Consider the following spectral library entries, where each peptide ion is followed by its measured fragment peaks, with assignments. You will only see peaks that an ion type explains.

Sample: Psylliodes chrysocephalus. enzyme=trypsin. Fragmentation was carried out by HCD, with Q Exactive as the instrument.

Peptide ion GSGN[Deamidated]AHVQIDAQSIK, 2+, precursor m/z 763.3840
110.071	18	Imm-H
129.102	34	y1-H2O
130.087	23	y1-NH3
147.113	60	y1
209.104	24	int(AH)
237.133	7	int(HV)
260.197	27	y2
308.170	11	int(AHV)
347.228	36	y3
388.145	5	b5
475.285	6	y4
497.207	18	a6
507.192	7	b6-H2O
525.205	65	b6
546.325	57	y5
569.815	100	y10++
590.271	9	b12++
596.274	28	a7
605.334	79	y11++
606.255	12	b7-H2O
624.273	53	b7
633.783	14	b13++
654.326	5	y12-NH3++
661.350	27	y6
662.845	29	y12++
691.356	40	y13++
734.864	12	y14++
752.331	24	b8
754.383	81	precursor-H2O++
774.429	32	y7
865.404	12	b9
884.479	12	y8-H2O
885.461	16	y8-NH3
902.494	74	y8
980.444	30	b10
1001.564	60	y9
1051.461	18	b11
1138.629	31	y10
1179.531	6	b12
1266.566	24	b13
1379.646	5	b14
1380.655	5	b14 isotope
Posterior probability: 0.98

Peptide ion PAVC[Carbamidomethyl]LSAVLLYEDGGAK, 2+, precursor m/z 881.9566
129.102	26	y1-H2O
136.076	36	Imm-Y
141.102	23	a2
143.118	23	int(AV-CO)
147.113	22	y1
169.097	100	b2
171.113	19	int(AV)
199.180	16	int(LL-CO)
200.139	26	y2-H2O
201.124	22	y2-NH3
227.175	22	int(LL)
260.107	20	int(VC[Carbamidomethyl])
268.165	53	b3
332.195	31	y4
400.202	8	a4
428.197	39	b4
447.218	8	y5
513.286	16	a5
541.282	18	b5
576.266	21	y6
699.348	18	b7
739.322	35	y7
798.418	17	b8
852.413	51	y8
872.951	19	precursor-H2O++
965.495	49	y9
1064.563	40	y10
1135.602	31	y11
1204.606	9	y12-H2O
1222.631	65	y12
1335.714	24	y13
1495.755	38	y14
Posterior probability: 0.99

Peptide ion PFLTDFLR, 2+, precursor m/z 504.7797
70.066	93	Imm-P
86.097	36	Imm-L/I
120.081	20	Imm-F
158.092	3	y1-NH3
175.119	17	y1
215.139	1	int(LT)
217.083	2	int(TD)
217.134	100	a2
233.164	5	int(FL-CO)
245.128	62	b2
261.160	5	int(FL)
271.177	2	y2-NH3
288.202	1	y2
358.213	8	b3
364.149	1	int(TDF)
435.271	18	y3
477.235	2	int(FLTD)
495.770	3	precursor-H2O++
550.300	9	y4
651.346	39	y5
746.419	3	y6-H2O
764.430	68	y6
911.500	39	y7
Posterior probability: 0.99

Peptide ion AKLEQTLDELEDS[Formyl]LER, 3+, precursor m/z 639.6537
175.119	26	y1
200.140	13	b2
304.161	14	y2
358.161	8	int(LDE)
417.247	7	y3
442.267	7	b4
532.273	27	y4
570.329	8	b5
647.299	85	y5
653.365	11	b6-H2O
671.375	14	b6
758.328	16	y6-H2O
776.341	100	y6
889.424	27	y7
899.482	20	b8
1010.511	9	b9-H2O
1028.526	35	b9
1133.494	19	y9
1141.603	8	b10
Posterior probability: 0.90